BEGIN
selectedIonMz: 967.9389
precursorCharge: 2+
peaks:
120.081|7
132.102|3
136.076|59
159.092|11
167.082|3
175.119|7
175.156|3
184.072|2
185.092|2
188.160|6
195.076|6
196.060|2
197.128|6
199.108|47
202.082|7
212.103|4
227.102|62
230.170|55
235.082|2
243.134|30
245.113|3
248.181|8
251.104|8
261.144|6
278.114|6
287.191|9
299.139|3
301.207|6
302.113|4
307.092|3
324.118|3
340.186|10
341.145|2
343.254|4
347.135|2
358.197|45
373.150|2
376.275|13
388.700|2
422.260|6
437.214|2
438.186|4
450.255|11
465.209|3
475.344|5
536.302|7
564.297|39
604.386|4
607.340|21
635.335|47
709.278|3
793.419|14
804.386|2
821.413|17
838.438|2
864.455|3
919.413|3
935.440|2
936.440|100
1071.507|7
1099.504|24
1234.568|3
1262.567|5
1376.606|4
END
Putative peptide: [TMT6plex]-GYNAWDYYNSNPEL (0.99)
Chemical formula: C86[13C]4H120N19[15N]O28
Precursor mass error: -2.7 ppm
Measured neutral mass: 1933.863 Da
Peptide ends: one end was not made by the enzyme
Peaks accounted for:
132.102 → y_1
261.144 → y_2
358.197 → y_3
287.191 → b_1
450.255 → b_2
564.297 → b_3
635.335 → b_4
821.413 → b_5
936.440 → b_6
1099.504 → b_7
1262.567 → b_8
1376.606 → b_9
243.134 → y_2-18
340.186 → y_3-18
804.386 → b_5-17
919.413 → b_6-17
422.260 → a_2
536.302 → a_3
607.340 → a_4
793.419 → a_5
1071.507 → a_7
1234.568 → a_8
184.072 → int(NS-18)
199.108 → int(PE-28)
202.082 → int(NS)
212.103 → int(NP)
227.102 → int(PE)
278.114 → int(YN)
302.113 → int(WD)
341.145 → int(NPE)
373.150 → int(AWD)
136.076 → imm Y
159.092 → imm W
230.170 → cleaved tag

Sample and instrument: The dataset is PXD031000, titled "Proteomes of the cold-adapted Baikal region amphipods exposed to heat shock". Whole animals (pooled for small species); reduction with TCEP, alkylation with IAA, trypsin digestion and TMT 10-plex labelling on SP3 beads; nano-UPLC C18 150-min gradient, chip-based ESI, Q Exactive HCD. Recorded for this sample: organism: Eulimnogammarus verrucosus; material: whole body; mixed conditions: heat shock (24.6 °C, 24 h), control 6 °C before and after exposition, pooled reference. Proteolytic enzyme: trypsin. Instrument: Q Exactive. Note that fragments of known charge are reported as if singly charged.